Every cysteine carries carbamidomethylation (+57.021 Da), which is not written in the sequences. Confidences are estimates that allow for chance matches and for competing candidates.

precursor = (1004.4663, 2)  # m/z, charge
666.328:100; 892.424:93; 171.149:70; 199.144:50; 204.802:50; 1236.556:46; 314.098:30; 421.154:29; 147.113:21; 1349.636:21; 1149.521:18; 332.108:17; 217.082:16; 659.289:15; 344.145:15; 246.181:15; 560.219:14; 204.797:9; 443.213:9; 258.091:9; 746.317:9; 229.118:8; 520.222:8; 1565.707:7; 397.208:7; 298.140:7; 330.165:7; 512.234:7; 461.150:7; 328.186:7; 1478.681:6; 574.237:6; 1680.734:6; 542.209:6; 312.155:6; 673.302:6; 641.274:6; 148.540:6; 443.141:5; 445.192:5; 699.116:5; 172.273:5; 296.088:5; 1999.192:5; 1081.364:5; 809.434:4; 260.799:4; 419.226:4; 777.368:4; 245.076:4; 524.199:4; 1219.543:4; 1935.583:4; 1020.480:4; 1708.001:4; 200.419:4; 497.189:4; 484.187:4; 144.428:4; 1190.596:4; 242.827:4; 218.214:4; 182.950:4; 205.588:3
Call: VVEDSELSEQPEPCYVK 99%
Elemental formula: C86H134N20O33S
Monoisotopic mass: 2006.9143 Da
Precursor mass error: +1.9 ppm
Intensity explained: 77%
Backbone bonds with an ion: 12 of 16
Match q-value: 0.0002
Measured neutral mass: 2006.918 Da
Explained peaks:
y(1) 147.113
y(2) 246.181
y(5) 666.328
y(7) 892.424
y(8) 1020.480
y(9) 1149.521
y(10) 1236.556
y(11) 1349.636
y(12) 1478.681
y(13) 1565.707
y(14) 1680.734
b(2) 199.144
b(3) 328.186
b(4) 443.213
b(6) 659.289
b(5)-H2O 512.234
b(6)-H2O 641.274
a(2) 171.149
internal SE 217.082
internal VE 229.118
internal ED 245.076
internal PC 258.091
internal SEL-H2O 312.155
internal EDS-H2O 314.098
internal SEL 330.165
internal EDS 332.108
internal VED 344.145
internal PCY 421.154
internal DSEL 445.192
internal EDSE 461.150
internal PEPC 484.187
internal PCYV 520.222
internal PEPCYV 746.317

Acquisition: Proteolysis: trypsin. Data acquired on Q Exactive.